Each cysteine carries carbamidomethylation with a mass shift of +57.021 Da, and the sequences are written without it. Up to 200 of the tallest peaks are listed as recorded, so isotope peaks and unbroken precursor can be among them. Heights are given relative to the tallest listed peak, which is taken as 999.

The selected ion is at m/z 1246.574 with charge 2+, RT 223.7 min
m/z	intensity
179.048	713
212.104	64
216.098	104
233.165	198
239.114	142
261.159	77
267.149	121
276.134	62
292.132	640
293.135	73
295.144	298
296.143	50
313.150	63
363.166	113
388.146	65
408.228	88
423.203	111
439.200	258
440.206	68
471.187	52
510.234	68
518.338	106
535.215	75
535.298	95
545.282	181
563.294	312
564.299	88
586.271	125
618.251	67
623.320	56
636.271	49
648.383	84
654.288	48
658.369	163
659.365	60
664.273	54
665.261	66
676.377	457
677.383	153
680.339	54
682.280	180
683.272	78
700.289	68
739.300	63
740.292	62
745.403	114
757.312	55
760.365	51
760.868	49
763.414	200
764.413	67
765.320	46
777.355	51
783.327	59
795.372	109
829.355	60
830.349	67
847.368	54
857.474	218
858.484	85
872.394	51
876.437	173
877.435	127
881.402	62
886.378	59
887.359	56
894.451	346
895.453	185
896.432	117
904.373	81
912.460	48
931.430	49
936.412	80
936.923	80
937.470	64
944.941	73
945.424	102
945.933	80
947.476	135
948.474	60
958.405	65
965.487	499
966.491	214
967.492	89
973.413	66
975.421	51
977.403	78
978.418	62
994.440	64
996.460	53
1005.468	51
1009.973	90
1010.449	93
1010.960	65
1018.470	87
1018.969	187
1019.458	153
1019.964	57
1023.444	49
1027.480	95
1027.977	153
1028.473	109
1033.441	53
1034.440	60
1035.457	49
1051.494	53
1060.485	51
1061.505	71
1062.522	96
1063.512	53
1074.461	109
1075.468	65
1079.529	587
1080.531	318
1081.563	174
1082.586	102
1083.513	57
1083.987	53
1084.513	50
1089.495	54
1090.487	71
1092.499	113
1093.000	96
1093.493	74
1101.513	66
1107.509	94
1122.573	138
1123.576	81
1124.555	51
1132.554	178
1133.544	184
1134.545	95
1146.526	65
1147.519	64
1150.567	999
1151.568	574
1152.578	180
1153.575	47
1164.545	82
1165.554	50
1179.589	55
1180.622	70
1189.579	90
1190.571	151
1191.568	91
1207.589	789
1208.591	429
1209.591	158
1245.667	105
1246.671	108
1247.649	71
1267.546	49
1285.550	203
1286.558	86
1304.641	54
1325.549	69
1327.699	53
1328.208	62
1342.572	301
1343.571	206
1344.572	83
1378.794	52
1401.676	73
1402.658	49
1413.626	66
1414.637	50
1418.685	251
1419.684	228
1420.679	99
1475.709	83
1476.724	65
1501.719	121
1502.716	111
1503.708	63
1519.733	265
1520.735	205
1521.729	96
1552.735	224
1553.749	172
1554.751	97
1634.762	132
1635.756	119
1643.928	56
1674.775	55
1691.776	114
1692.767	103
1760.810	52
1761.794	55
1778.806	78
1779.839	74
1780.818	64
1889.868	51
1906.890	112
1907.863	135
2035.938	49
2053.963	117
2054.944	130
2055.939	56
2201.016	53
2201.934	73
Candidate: HTGPGILSMANAGPNTN[Deamidated]GSQFFIC (near certain, 99%)
Formula: C107H162N30O35S2 | Monoisotopic mass: 2491.1260 Da
Assignments: b12 (1150.57), b13 (1207.59), y1 (179.05), y2 (292.13), b11 (1079.53), b12 isotope (1151.57), b10 (965.49), b7 (676.38), b13 isotope (1208.59), b9 (894.45), b11 isotope (1080.53), b6 (563.29), y12 (1342.57), internal FF (295.14), b16 (1519.73), y3 (439.20), b15 (1418.69), b15 isotope (1419.68), b10 isotope (966.49), y12 isotope (1343.57), b16 isotope (1520.74), y11 (1285.55), b8 (763.41), internal FI-CO (233.17), b21-NH3++ (1018.97), b9 isotope (895.45), b12-NH3 (1133.54), b6-H2O (545.28), b12 2nd isotope (1152.58), b12-H2O (1132.55), b9-H2O (876.44), b7-H2O (658.37), b13 2nd isotope (1209.59), b21++ isotope (1027.98), b7 isotope (677.38), b13-NH3 (1190.57), b2 (239.11), a12 (1122.57), b10-H2O (947.48), b17 (1634.76), b9-H2O isotope (877.44), y4 (586.27), b16-H2O (1501.72), internal FF-CO (267.15), b17 isotope (1635.76), b8-H2O (745.40), b18 (1691.78), b22-NH3++ (1092.50), internal SQF (363.17), b20 (1906.89), internal QFF (423.20), b16-H2O isotope (1502.72), y9 (1074.46), b21++ 2nd isotope (1028.47), internal NT (216.10), b18 isotope (1692.77), b20-NH3++ (945.42), b15 2nd isotope (1420.68), b16 2nd isotope (1521.73), b22-NH3++ isotope (1093.00), b21++ (1027.48), a6 (535.30), b12-NH3 isotope (1134.55), b13-NH3 isotope (1191.57), b13-H2O (1189.58), b10 2nd isotope (967.49), internal FFI (408.23), b6 isotope (564.30), b21-H2O++ (1018.47), y11 isotope (1286.56), a7 (648.38), y12 2nd isotope (1344.57), a12 isotope (1123.58), b20-NH3++ isotope (945.93), b19 (1778.81), internal FI (261.16), b22-NH3++ 2nd isotope (1093.49), b20-H2O++ (944.94), y2 isotope (293.14), y12-NH3 (1325.55), y3 isotope (440.21), internal SQFF (510.23), b8 isotope (764.41), y8 (973.41), y9 isotope (1075.47), internal NTN[Deamidated]G (388.15), internal PN (212.10), internal PNT (313.15), b16-H2O 2nd isotope (1503.71), internal QF (276.13), b19-NH3++ (881.40), b10-H2O isotope (948.47), a13 (1179.59), b14 (1304.64), b22 (2201.02), b19-H2O (1760.81), b16++ (760.37), y11-H2O (1267.55), b16++ isotope (760.87), b21-H2O (2035.94), b12 3rd isotope (1153.58)

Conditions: Species: Homo sapiens. Recorded for this sample: material: peripheral blood mononuclear cell nuclear extract; treatment: none (nuclear proteome); extract: nuclear extract, FASP digest; method: label-free, UPS2 spike-in. Fragmentation = HCD.